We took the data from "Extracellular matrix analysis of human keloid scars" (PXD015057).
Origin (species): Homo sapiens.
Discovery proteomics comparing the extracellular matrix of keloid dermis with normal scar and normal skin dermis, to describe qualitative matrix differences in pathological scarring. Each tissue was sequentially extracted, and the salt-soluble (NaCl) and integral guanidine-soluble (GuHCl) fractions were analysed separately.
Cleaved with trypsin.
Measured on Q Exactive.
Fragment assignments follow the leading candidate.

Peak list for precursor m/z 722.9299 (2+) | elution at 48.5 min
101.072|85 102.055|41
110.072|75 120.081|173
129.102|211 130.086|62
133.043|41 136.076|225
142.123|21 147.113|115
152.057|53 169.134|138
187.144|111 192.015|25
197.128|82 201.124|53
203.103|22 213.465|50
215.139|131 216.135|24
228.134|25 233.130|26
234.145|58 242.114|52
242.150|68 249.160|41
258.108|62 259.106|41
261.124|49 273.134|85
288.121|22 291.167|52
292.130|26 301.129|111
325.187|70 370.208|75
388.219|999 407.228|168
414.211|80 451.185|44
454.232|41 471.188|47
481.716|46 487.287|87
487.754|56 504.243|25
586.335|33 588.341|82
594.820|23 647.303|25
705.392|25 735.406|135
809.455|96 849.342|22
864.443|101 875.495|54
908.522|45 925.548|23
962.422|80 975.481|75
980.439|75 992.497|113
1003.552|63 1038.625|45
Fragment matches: 101.072 [imm(Q)], 129.102 [y(1)-H2O], 130.086 [y(1)-NH3], 136.076 [imm(Y)], 147.113 [y(1)], 216.135 [b(2)], 407.228 [y(3)], 705.392 [y(6)], 875.495 [y(8)], 908.522 [b(9)-NH3], 925.548 [b(9)], 1003.552 [y(9)], 1038.625 [b(10)]
Call: KSLLQAVANLPYK (very strong, 99%)
Formula: C67H113N17O18
Mass error: +0.2 ppm
Bonds covered: 7 of 12
Neutral mass: 1443.845 Da
Another precursor seems to contribute: ITYGETGGNSPVQEFTVPGSK [z=3] - 215.139 [b(2)], 234.145 [y(2)], 291.167 [y(3)], 388.219 [y(4)], 487.287 [y(5)], 735.406 [y(7)], 864.443 [y(8)], 992.497 [y(9)]